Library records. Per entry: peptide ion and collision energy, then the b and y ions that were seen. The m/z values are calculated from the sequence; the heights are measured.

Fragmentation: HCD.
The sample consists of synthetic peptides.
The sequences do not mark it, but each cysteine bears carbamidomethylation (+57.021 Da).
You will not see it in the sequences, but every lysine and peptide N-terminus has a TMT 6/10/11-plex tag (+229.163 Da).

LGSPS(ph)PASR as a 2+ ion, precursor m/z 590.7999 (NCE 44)
175.119,100% = y1;262.151,14% = y2;343.254,43% = b1;400.276,33% = b2;
430.241,66% = y4;487.308,81% = b3

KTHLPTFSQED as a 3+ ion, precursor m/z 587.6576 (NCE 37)
134.045,22% = y1;263.087,3% = y2;294.218,3% = b1 2+;344.742,4% = b2 2+;
413.271,94% = b3 2+;469.813,100% = b4 2+;518.339,5% = b5 2+;568.863,24% = b6 2+;
587.428,12% = b1;642.397,7% = b7 2+;685.913,5% = b8 2+;688.476,2% = b2;
749.943,2% = b9 2+;825.535,7% = b3;938.619,6% = b4

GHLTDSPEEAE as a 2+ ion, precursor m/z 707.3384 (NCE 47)
148.060,22% = y1;219.098,8% = y2;287.192,24% = b1;377.208,18% = b5 2+;
420.724,9% = b6 2+;424.251,100% = b2;469.251,2% = b7 2+;537.335,26% = b3;
638.382,7% = b4;753.409,30% = b5;840.441,6% = b6

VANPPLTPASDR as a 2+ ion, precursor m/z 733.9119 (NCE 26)
175.119,50% = y1;329.239,50% = b1;377.178,2% = y3;400.276,39% = b2;
477.256,7% = y9 2+;514.319,100% = b3;545.268,12% = y5;611.371,10% = b4;
646.315,5% = y6;759.400,2% = y7;821.508,7% = b6;856.452,14% = y8;
922.556,23% = b7;953.505,80% = y9;1067.548,28% = y10;1090.646,3% = b9;
1138.585,46% = y11;1292.705,30% = b11

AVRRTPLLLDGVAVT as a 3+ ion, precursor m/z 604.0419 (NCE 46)
120.066,30% = y1;219.134,11% = y2;278.692,1% = b3 2+;301.207,7% = b1;
356.743,2% = b4 2+;400.276,4% = b2;407.266,1% = b5 2+;455.793,3% = b6 2+;
512.335,15% = b7 2+;556.377,5% = b3;568.877,21% = b8 2+;625.419,18% = b9 2+;
682.932,100% = b10 2+;711.443,69% = b11 2+;760.977,12% = b12 2+;796.496,3% = b13 2+

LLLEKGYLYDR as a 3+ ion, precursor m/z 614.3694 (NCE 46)
175.119,100% = y1;290.146,7% = y2;343.254,52% = b1;453.209,7% = y3;
456.338,37% = b2;528.365,10% = b5 2+;556.876,26% = b6 2+;566.293,7% = y4;
569.422,21% = b3;572.322,6% = y7 2+;636.843,2% = y8 2+;638.407,11% = b7 2+;
693.385,2% = y9 2+;698.465,16% = b4;729.357,4% = y5;749.927,3% = y10 2+;
786.378,13% = y6;833.995,2% = b10 2+;1143.636,1% = y7;1272.679,2% = y8;
1385.763,2% = y9